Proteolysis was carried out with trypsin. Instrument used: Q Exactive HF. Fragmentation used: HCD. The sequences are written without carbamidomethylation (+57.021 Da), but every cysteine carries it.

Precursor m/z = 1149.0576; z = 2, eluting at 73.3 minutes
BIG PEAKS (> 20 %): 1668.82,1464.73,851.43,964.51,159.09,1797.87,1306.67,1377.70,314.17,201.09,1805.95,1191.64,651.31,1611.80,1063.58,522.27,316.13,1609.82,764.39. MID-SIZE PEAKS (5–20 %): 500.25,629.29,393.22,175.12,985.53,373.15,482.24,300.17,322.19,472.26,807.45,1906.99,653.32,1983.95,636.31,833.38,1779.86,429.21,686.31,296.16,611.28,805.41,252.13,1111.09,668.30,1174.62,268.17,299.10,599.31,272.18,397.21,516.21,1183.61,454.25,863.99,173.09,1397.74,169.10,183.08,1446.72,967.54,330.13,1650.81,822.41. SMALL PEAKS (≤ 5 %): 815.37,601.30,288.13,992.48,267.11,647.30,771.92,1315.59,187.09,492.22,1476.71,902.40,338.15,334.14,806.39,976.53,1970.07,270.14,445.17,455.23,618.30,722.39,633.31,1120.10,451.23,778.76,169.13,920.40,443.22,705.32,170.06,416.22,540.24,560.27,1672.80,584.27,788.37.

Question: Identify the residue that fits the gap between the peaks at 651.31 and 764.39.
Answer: The gap is 113.08, which matches leucine or isoleucine (L/I), residue mass 113.08.

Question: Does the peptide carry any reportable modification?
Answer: None.

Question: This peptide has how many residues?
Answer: The peptide has 20 residues.

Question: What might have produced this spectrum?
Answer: EALWEGFSADQVLSLEEAFR [confident, 99%]

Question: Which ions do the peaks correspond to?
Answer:
  159.09 W immonium
  173.09 a2+
  175.12 y1+
  183.08 b2-H2O+
  201.09 b2+
  272.18 LW-CO internal
  288.13 WE-CO internal
  296.16 b3-H2O+
  300.17 LW internal
  314.17 b3+
  316.13 WE internal
  322.19 y2+
  330.13 EEA internal
  334.14 EGF internal
  373.15 WEG internal
  393.22 y3+
  429.21 LWE internal
  443.22 LEEA internal
  472.26 a4+
  482.24 b4-H2O+
  500.25 b4+
  522.27 y4+
  601.30 a5+
  611.28 b5-H2O+
  629.29 b5+
  651.31 y5+
  668.30 b6-H2O+
  686.31 b6+
  764.39 y6+
  815.37 b7-H2O+
  833.38 b7+
  851.43 y7+
  902.40 b8-H2O+
  964.51 y8+
  992.48 y17++
  1063.58 y9+
  1174.62 y10-NH3+
  1191.64 y10+
  1306.67 y11+
  1315.59 b12-H2O+
  1377.70 y12+
  1446.72 y13-H2O+
  1464.73 y13+
  1611.80 y14+
  1650.81 y15-H2O+
  1668.82 y15+
  1779.86 y16-H2O+
  1797.87 y16+
  1983.95 y17+

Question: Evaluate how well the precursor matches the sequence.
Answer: We calculate m/z 1149.0579, so the error is -0.2 ppm.

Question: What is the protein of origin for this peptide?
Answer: DUF1488 domain-containing protein (H16_A1365, Q0KBX0), residues 36 to 55.